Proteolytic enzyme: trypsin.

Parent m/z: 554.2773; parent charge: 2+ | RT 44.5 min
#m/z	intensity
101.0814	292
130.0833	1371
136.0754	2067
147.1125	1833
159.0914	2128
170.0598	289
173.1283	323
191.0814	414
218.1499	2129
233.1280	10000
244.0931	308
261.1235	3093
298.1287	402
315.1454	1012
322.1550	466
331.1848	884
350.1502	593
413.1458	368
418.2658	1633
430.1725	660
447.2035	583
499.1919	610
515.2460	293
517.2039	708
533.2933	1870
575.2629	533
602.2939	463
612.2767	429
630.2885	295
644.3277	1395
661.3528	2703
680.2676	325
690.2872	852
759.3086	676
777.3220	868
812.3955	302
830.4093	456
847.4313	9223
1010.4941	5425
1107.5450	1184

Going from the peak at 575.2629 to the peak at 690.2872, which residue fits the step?
Peak-to-peak difference 115.0243; matches aspartate (D), residue mass 115.0269.

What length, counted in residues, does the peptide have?
9 residues long.

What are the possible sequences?
PYWQDSIAK, probability 99%

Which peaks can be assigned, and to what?
y1	147.1125
y2	218.1499
y4	418.2658
y5	533.2933
y6	661.3528
y7	847.4313
y8	1010.4941
b2	261.1235
b3	447.2035
b4	575.2629
b5	690.2872
b6	777.3220
y6-NH3	644.3277
y7-NH3	830.4093
b6-H2O	759.3086
a2	233.1280
p	1107.5450
QD internal	244.0931
WQ internal	315.1454
YW-CO internal	322.1550
YW internal	350.1502
WQD internal	430.1725
WQDS internal	517.2039
imm. Y	136.0754
imm. W	159.0914

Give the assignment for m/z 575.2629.
The ion b4 accounts for m/z 575.2629: the first 4 residues (PYWQ), charge 1+.